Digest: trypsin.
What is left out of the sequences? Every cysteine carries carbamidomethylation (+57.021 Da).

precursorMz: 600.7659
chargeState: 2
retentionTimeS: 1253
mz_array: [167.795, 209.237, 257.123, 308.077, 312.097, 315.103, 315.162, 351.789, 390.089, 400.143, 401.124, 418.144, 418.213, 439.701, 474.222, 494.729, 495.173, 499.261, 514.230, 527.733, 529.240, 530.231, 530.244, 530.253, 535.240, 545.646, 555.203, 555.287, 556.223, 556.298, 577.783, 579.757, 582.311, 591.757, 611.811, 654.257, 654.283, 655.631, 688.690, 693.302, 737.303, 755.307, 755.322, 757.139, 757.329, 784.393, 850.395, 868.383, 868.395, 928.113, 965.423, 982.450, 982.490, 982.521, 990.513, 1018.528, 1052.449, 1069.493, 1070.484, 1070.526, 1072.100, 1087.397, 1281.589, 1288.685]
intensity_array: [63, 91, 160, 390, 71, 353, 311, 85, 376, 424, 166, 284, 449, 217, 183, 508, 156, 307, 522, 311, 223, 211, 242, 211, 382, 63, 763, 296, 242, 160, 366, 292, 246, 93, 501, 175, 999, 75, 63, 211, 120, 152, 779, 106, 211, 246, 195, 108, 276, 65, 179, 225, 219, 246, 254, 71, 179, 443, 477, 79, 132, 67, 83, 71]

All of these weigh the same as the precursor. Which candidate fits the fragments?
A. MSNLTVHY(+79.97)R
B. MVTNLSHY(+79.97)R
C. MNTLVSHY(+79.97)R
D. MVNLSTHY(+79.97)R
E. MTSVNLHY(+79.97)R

A, i.e. MSNLTVHY(+79.97)R.

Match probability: 99%
Peak labels: internal-SNL (315.162) | y2-NH3+ (401.124) | y2+ (418.144) | b5-H2O+ (529.240) | b5-NH3+ (530.231) | y8++ (535.240) | y3+ (555.203) | prec-H2O++ (591.757) | y4+ (654.283) | y5-H2O+ (737.303) | y5+ (755.322) | y6-H2O+ (850.395) | y6+ (868.395) | y7-NH3+ (965.423) | y7+ (982.450) | y8-NH3+ (1052.449) | y8+ (1069.493)